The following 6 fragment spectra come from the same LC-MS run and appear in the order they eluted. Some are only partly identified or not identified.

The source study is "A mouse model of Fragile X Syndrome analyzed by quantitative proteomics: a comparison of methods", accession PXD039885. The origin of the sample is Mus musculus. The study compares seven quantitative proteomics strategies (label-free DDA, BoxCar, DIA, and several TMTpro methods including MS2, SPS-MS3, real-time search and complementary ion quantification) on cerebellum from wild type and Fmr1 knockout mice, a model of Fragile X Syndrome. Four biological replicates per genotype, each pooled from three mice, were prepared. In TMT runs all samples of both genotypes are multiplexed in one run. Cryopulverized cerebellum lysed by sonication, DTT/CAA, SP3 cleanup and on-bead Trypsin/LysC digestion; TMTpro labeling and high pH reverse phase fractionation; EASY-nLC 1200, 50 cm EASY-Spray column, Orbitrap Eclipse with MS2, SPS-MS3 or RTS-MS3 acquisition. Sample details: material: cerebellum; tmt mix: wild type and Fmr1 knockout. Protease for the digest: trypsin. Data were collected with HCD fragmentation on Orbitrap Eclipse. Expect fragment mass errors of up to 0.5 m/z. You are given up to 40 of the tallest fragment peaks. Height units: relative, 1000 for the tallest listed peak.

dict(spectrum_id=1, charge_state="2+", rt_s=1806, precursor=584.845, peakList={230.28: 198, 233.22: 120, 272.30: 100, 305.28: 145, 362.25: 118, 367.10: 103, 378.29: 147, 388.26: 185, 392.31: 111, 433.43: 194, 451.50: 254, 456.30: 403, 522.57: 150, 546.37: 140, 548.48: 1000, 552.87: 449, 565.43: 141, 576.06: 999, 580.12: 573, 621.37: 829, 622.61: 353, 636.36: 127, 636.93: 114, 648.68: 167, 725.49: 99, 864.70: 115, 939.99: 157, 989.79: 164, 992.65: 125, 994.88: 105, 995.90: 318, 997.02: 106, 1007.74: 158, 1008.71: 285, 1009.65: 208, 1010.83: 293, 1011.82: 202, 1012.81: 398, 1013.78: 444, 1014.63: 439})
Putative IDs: unknown
Measured neutral mass: 1167.675 Da

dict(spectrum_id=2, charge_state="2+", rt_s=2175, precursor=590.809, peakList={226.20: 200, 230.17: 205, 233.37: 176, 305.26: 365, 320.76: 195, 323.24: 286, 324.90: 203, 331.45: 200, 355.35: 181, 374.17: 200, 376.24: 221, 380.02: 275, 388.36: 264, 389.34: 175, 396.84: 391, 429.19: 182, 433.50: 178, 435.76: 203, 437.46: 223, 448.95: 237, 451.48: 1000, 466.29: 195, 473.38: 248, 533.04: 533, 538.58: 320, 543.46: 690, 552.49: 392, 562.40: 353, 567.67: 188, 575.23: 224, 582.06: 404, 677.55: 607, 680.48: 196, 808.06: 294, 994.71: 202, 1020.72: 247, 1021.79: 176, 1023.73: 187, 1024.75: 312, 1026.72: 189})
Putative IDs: not identified
Measured neutral mass: 1179.603 Da

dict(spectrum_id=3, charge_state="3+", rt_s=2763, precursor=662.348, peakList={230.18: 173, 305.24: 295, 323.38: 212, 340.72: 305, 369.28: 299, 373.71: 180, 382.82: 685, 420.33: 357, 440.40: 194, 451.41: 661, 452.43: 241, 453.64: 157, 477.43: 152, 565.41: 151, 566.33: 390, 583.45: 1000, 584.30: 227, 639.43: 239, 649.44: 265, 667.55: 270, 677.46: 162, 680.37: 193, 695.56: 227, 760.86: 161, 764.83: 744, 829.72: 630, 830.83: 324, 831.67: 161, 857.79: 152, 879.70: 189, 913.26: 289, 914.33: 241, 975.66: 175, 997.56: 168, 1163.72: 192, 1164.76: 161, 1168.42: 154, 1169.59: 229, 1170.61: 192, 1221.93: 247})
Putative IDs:
1) (+304.21)-DYPPESLDPTDK(+304.21)	0.90
Mods: a TMTpro tag on the N-terminus and a TMTpro tag on K12
Formula: C76[13C]14H139N15[15N]4O30
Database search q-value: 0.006
Source protein: G protein-regulated inducer of neurite outgrowth 3 (Gprin3, Q8BWS5)
Measured neutral mass: 1984.022 Da
Matched peaks: 583.45: b2 | 764.83: y4 | 382.82: y4 2+ | 451.41: y1 | 566.33: y2 | 420.33: b1 | 667.55: y3 | 649.44: y3-H2O | 452.43: y1 13C | 584.30: b2 13C | 440.40: y5 2+ | 680.37: b3 | 879.70: y5 | 975.66: y6-NH3 or b6-H2O | 565.41: b2-H2O

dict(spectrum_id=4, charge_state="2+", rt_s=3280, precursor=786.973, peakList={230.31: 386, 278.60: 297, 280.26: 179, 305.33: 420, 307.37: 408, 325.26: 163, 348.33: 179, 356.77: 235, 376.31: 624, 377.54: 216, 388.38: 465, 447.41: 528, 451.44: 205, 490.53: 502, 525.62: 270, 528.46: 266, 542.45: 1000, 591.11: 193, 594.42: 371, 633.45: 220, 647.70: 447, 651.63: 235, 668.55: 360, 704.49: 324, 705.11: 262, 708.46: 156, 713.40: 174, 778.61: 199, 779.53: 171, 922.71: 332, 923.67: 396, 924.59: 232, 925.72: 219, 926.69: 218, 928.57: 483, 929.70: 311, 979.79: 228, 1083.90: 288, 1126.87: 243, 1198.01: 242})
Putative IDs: not identified
Measured neutral mass: 1571.931 Da

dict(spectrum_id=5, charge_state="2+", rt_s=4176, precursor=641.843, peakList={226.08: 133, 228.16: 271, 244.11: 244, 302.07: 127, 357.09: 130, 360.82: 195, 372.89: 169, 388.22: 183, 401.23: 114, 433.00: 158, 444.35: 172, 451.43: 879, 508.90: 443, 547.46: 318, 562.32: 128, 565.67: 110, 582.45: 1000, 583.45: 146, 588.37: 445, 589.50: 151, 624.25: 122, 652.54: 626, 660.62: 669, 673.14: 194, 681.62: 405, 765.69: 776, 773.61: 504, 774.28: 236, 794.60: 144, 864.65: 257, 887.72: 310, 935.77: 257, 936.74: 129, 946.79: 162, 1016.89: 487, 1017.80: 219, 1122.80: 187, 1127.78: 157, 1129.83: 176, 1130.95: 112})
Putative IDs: no peptide assigned
Measured neutral mass: 1281.671 Da

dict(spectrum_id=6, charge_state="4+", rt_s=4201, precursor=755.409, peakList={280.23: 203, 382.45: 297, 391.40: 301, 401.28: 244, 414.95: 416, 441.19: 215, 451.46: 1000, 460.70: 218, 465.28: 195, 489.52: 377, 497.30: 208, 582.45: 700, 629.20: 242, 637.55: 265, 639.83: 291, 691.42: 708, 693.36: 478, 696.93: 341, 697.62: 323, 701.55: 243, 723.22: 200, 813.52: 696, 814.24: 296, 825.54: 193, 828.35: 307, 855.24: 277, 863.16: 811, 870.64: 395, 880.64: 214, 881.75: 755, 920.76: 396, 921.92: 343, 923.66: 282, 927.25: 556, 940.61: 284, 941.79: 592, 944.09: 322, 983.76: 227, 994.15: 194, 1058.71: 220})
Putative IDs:
1) (+304.21)-LESGHLPSMQQLVQILDNEMK(+304.21)	0.95
Mods: a TMTpro tag on the N-terminus and a TMTpro tag on K21
Formula: C119[13C]14H222N30[15N]4O40S2
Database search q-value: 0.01
Source protein: Thioredoxin reductase-like selenoprotein T (Selenot, P62342)
Measured neutral mass: 3017.607 Da
Matched peaks: 451.46: y1 | 863.16: b13 2+ | 691.42: b4 | 582.45: y2 | 813.52: b12 2+ | 941.79: b6 | 927.25: b14 2+ | 414.95: b5 2+ | 697.62: y9 2+ | 828.35: b5 | 940.61: y5 | 923.66: b6-H2O or y5-NH3 | 629.20: b9 2+ | 983.76: b15 2+ | 825.54: y4